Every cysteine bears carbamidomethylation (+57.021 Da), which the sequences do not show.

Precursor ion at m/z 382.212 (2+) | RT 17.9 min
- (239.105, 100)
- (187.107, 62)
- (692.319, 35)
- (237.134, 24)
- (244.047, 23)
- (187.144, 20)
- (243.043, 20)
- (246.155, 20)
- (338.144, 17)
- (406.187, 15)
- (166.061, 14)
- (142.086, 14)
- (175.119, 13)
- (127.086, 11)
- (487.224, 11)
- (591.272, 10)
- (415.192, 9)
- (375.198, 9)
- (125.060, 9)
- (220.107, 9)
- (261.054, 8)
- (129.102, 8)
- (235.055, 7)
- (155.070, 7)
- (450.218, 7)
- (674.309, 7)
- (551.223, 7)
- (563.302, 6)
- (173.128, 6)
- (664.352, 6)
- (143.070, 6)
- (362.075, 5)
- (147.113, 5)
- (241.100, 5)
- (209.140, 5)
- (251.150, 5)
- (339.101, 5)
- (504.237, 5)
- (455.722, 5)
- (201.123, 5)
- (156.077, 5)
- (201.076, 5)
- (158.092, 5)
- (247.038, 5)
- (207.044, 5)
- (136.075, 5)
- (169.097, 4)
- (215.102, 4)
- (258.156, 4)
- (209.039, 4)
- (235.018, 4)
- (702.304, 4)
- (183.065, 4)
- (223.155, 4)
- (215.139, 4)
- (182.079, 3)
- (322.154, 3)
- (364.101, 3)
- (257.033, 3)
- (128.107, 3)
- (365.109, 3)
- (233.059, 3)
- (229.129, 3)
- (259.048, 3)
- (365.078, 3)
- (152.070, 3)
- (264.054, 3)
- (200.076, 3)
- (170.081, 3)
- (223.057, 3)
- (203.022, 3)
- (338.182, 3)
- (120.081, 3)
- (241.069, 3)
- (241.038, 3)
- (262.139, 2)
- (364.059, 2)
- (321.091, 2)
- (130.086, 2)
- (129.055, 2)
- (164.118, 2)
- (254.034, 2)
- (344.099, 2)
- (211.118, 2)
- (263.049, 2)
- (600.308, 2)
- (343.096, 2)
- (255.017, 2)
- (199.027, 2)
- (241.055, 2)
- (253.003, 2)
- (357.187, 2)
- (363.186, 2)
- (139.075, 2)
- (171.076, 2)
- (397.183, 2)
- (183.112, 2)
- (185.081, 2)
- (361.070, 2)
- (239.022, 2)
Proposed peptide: VTLSTDK (0.90)
Intensity explained: 7%
Protein's organism: Homo sapiens
Order not shown by the fragments: none
What each peak is:
y1-18: 129.102
y1-17: 130.086
y1: 147.113
a2: 173.128
b2-18: 183.112
b2: 201.123
y2: 262.139
y3: 363.186
y4: 450.218
y5: 563.302
y6: 664.352

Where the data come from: Taxonomy: Homo sapiens. The sample: strain: hTERT ipn02.3 2lambda Schwann cell line; material: cultured Schwann cells; genotype: NF2 knockout; clone: NF2 knockout clone 3; medium: DMEM with 10% fetal bovine serum; extract: multiplexed kinase inhibitor bead (MIB) enrichment. Enzyme used for proteolysis: trypsin. Instrument = Q Exactive HF; fragmentation = HCD.